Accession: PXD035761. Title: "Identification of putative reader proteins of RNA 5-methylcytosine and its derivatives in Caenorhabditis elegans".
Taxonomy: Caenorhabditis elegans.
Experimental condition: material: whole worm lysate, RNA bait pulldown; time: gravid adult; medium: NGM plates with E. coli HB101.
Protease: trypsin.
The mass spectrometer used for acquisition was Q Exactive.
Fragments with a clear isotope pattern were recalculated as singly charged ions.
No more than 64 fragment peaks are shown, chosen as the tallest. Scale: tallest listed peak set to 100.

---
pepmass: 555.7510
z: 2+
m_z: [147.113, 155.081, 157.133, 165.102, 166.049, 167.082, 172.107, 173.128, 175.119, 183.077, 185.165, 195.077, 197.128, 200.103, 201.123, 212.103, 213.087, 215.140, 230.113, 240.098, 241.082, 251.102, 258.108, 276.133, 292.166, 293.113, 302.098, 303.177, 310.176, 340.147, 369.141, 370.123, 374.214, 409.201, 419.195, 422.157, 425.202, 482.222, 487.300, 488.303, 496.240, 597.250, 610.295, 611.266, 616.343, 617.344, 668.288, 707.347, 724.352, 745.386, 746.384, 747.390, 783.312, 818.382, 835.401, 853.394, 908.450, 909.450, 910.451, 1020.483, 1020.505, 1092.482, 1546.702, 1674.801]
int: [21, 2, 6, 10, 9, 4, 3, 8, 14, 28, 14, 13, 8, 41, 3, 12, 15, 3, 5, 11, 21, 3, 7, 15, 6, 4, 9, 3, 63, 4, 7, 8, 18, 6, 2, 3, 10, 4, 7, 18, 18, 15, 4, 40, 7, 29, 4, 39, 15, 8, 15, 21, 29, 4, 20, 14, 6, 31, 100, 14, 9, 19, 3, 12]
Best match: QEEIDADYK
Reliability: confident
Also possible: none
Mods: none
Bond coverage: 7 of 8
Measured neutral mass: 1109.487 Da
Fragment ions: 147.113: y1, 230.113: a2, 240.098: b2-H2O, 241.082: b2-NH3, 258.108: b2, 292.166: y2-H2O, 302.098: internal DAD, 310.176: y2, 369.141: b3-H2O, 370.123: b3-NH3, 425.202: y3, 482.222: b4-H2O, 496.240: y4, 597.250: b5-H2O, 611.266: y5, 668.288: b6-H2O, 724.352: y6, 783.312: b7-H2O, 853.394: y7